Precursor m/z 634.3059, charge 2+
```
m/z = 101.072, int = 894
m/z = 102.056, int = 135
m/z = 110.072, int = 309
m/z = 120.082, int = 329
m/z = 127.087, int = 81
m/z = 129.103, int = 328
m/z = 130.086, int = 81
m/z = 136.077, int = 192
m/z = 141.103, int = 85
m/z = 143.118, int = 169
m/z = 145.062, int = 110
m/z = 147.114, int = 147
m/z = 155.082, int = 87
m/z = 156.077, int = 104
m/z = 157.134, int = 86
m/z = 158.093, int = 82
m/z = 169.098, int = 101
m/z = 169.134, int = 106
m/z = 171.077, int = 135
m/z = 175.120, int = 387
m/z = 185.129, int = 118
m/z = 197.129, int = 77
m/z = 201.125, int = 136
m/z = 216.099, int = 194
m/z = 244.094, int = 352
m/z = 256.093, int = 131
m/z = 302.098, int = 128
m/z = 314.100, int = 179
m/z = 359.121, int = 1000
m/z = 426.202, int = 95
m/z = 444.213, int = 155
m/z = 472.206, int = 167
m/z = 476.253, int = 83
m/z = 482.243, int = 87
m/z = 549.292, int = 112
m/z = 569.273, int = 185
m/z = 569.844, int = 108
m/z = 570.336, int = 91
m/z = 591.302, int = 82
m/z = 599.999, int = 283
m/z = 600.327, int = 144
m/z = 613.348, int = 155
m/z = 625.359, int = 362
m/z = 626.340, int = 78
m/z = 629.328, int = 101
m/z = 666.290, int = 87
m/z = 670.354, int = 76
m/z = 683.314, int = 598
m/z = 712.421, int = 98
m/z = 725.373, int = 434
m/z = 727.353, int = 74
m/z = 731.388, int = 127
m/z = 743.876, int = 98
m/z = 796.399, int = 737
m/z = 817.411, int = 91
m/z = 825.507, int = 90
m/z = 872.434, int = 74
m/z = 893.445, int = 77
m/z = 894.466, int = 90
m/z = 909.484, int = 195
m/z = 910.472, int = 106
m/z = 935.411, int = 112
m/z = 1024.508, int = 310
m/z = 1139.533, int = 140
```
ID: [+57.0215]-ADDIINSSGYR
Reliability: high, 85%
Runners-up: none close
Theoretical neutral mass: 1266.5840 Da
Precursor mass error: +10.4 ppm
Explained intensity: 48%
Bonds covered: 8 of 10
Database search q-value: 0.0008
From protein: Acyl-coenzyme A synthetase ACSM2B, mitochondrial (ACSM2B, Q68CK6)
Residues: 462-472
Organism: Homo sapiens
Observed mass: 1266.597 Da
Ions assigned: 101.072 [a1], 136.077 [imm. Y], 145.062 [internal SG], 158.093 [y1-NH3], 175.120 [y1], 216.099 [a2], 244.094 [b2], 359.121 [b3], 444.213 [a4], 472.206 [b4], 482.243 [y4], 569.273 [y5], 666.290 [y6-NH3], 683.314 [y6], 796.399 [y7], 909.484 [y8], 1024.508 [y9], 1139.533 [y10]

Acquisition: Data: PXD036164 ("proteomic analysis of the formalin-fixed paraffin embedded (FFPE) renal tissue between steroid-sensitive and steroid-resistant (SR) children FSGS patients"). The sample analysed here came from Homo sapiens. Protein cleavage by trypsin. Instrument: Q Exactive HF; fragmentation: HCD.